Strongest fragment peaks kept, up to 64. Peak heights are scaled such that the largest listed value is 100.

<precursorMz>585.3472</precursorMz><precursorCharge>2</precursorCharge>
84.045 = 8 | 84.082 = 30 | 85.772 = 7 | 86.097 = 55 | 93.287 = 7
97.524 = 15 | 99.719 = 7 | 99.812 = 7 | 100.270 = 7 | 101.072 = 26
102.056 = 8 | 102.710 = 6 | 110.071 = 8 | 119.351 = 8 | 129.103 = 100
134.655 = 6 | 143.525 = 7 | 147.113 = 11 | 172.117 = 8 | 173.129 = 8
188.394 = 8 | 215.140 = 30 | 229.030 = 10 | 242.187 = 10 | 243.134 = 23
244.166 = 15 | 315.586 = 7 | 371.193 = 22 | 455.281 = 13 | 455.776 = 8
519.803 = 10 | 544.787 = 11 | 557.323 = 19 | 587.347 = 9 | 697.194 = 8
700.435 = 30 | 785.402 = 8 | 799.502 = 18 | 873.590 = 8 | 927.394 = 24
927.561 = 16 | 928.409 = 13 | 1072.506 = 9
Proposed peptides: {"IEQVIQSKPK": "confident"}
Modifications: none
Molecular formula: C52H92N14O16
Calculated mass: 1168.6816 Da
Mass error: -1.5 ppm
Explained intensity: 65%
Bond coverage: 6 of 9
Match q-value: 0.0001
Residues whose order the peaks leave open: I1-E2, Q6-K8
Matched peaks:
84.045 = 8 (E-H2O immonium) | 84.082 = 30 (K-NH3 immonium) | 85.772 = 7 (?) | 86.097 = 55 (L/I immonium) | 93.287 = 7 (?)
97.524 = 15 (?) | 99.719 = 7 (?) | 99.812 = 7 (?) | 100.270 = 7 (?) | 101.072 = 26 (Q immonium)
102.056 = 8 (E immonium) | 102.710 = 6 (?) | 110.071 = 8 (?) | 119.351 = 8 (?) | 129.103 = 100 (y1-H2O+)
134.655 = 6 (?) | 143.525 = 7 (?) | 147.113 = 11 (y1+) | 172.117 = 8 (?) | 173.129 = 8 (?)
188.394 = 8 (?) | 215.140 = 30 (a2+) | 229.030 = 10 (?) | 242.187 = 10 (?) | 243.134 = 23 (b2+)
244.166 = 15 (y2+) | 315.586 = 7 (?) | 371.193 = 22 (b3+) | 455.281 = 13 (y8-H2O++) | 455.776 = 8 (y8-NH3++)
519.803 = 10 (y9-H2O++) | 544.787 = 11 (?) | 557.323 = 19 (?) | 587.347 = 9 (y5+) | 697.194 = 8 (?)
700.435 = 30 (y6+) | 785.402 = 8 (?) | 799.502 = 18 (y7+) | 873.590 = 8 (?) | 927.394 = 24 (?)
927.561 = 16 (y8+) | 928.409 = 13 (?) | 1072.506 = 9 (?)

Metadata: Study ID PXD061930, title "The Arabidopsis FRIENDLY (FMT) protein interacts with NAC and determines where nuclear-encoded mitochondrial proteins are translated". Sample source (organism): Arabidopsis thaliana. Digestion: trypsin. MS instrument: Q Exactive Plus.